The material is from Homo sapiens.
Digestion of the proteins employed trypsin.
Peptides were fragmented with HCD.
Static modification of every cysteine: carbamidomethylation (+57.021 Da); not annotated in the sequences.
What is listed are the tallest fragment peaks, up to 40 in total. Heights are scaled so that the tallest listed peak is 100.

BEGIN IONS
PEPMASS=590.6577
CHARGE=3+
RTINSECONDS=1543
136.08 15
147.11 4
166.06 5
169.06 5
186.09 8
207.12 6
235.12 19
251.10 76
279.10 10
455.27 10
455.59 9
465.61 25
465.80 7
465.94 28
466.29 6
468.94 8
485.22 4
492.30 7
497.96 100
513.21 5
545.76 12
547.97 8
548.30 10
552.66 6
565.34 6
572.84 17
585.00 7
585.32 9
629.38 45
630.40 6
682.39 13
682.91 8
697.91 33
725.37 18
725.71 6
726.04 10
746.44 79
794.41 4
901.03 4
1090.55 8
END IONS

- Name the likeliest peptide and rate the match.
  DYPHLVDRTTVVARK, 0.99

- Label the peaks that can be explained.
  y1 at 147.11; y10^2+ at 572.84; y11^2+ at 629.38; y12^2+ at 697.91; y12^3+ at 465.61; y13^2+ at 746.44; y13^3+ at 497.96; b2 at 279.10; b4 at 513.21; b6 at 725.37; a2 at 251.10; a4 at 485.22; PH-CO internal at 207.12; PH internal at 235.12; Imm-Y at 136.08; y12^3+ iso1 at 465.94